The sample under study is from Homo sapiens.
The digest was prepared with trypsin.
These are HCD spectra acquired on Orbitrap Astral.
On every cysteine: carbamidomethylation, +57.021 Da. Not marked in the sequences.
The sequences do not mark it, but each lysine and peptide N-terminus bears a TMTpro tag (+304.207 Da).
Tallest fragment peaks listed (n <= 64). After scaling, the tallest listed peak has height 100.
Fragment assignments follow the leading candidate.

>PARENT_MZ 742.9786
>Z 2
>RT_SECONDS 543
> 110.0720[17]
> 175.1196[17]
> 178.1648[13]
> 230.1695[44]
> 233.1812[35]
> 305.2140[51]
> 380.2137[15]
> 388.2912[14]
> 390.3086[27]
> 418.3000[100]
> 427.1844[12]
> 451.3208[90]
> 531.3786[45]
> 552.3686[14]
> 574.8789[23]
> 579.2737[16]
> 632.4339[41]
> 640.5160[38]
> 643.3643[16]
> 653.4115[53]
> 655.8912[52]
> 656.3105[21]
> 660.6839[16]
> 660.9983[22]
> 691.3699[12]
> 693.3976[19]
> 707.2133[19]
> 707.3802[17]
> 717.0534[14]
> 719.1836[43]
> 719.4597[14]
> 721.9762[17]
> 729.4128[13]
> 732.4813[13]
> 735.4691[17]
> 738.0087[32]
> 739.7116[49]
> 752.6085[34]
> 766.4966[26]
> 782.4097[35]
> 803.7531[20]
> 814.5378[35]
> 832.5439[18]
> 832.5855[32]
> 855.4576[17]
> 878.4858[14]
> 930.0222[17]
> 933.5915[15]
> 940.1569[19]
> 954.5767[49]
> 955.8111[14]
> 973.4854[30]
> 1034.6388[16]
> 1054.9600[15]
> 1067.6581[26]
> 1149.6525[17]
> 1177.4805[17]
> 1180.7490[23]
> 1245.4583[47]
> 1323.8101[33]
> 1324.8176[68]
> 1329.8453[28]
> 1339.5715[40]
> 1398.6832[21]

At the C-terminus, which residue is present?
That is lysine (K).

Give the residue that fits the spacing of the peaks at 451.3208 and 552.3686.
They sit 101.0478 apart, and that matches threonine (T) (residue mass 101.0477).

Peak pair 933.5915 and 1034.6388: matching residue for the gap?
The gap comes to 101.0473. The residue that fits is threonine (T), residue mass 101.0477.

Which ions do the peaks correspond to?
451.3208 y1, 552.3686 y2, 653.4115 y3, 766.4966 y4, 954.5767 y6, 1067.6581 y7, 418.3000 b1, 531.3786 b2, 632.4339 b3, 719.4597 b4, 832.5439 b5, 933.5915 b6, 1034.6388 b7, 814.5378 b5-H2O, 305.2140 cleaved tag

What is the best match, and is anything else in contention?
* LLTSITTK, 99%

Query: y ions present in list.
y1, y2, y3, y4, y6 and y7.

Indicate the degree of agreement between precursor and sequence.
By calculation the m/z is 742.9808, which means an error of -3.0 ppm.